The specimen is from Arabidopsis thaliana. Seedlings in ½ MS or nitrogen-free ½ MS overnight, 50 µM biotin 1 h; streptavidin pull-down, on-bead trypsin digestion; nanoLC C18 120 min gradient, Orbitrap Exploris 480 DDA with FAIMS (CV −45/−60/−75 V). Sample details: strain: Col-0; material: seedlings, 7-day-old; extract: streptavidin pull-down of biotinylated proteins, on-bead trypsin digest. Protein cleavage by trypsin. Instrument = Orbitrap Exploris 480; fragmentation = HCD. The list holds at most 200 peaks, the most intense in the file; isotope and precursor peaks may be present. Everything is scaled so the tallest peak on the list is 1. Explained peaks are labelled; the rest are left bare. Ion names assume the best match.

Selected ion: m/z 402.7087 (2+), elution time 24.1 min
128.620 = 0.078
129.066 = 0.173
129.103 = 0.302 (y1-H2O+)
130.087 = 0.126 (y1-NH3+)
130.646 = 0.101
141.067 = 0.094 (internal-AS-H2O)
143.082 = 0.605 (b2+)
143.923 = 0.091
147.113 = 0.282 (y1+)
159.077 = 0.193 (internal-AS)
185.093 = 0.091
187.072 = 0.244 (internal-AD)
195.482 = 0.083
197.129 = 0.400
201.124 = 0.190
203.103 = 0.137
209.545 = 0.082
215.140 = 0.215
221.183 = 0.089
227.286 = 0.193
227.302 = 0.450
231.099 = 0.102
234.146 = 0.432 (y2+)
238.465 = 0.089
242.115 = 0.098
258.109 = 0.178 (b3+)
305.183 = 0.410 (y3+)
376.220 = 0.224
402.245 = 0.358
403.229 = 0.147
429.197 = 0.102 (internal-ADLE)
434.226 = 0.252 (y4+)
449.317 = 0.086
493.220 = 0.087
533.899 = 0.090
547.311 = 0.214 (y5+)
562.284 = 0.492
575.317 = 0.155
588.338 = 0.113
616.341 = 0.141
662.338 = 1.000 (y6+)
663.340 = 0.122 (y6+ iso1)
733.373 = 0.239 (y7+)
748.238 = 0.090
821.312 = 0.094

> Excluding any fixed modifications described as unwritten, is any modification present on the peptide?
Modifications to report: none.

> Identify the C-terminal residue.
Lysine, symbol K.

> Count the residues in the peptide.
8 residues long.

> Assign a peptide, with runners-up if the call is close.
- AADLEASK - 0.99

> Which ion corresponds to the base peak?
That peak, m/z 662.338, is y6+: the last 6 residues (DLEASK), charge 1+.

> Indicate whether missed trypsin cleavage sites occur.
None.

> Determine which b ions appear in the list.
b2 and b3.

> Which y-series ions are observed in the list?
y1, y2, y3, y4, y5, y6 and y7.